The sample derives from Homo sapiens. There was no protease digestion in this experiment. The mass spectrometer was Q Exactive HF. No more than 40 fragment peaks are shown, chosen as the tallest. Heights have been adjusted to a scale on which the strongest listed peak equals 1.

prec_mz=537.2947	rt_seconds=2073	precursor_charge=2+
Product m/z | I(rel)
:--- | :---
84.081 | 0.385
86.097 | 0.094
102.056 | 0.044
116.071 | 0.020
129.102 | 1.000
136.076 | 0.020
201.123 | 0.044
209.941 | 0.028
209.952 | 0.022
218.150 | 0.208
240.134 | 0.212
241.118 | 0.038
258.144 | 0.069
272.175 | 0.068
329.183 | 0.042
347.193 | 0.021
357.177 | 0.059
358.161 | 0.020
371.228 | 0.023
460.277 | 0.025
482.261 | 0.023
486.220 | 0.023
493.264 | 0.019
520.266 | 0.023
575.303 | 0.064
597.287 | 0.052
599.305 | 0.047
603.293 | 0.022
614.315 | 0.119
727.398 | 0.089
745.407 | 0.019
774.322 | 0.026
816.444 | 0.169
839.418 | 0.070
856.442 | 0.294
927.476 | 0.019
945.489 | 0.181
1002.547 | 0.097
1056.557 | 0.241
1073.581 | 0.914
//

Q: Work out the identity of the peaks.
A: 218.150 = y(2)+; 347.193 = y(3)+; 460.277 = y(4)+; 575.303 = y(5)+; 816.444 = y(7)+; 945.489 = y(8)+; 258.144 = b(2)+; 371.228 = b(3)+; 614.315 = b(5)+; 727.398 = b(6)+; 856.442 = b(7)+; 201.123 = y(2)-NH3+; 329.183 = y(3)-H2O+; 927.476 = y(8)-H2O+; 240.134 = b(2)-H2O+; 241.118 = b(2)-NH3+; 482.261 = b(4)-NH3+; 597.287 = b(5)-NH3+; 839.418 = b(7)-NH3+; 1073.581 = p+; 357.177 = internal IQD; 358.161 = internal DLE; 486.220 = internal EIQD; 84.081 = immonium K-NH3; 86.097 = immonium L/I; 102.056 = immonium E

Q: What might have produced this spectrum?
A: KEIQDLEKA
Confidence: confident, 99%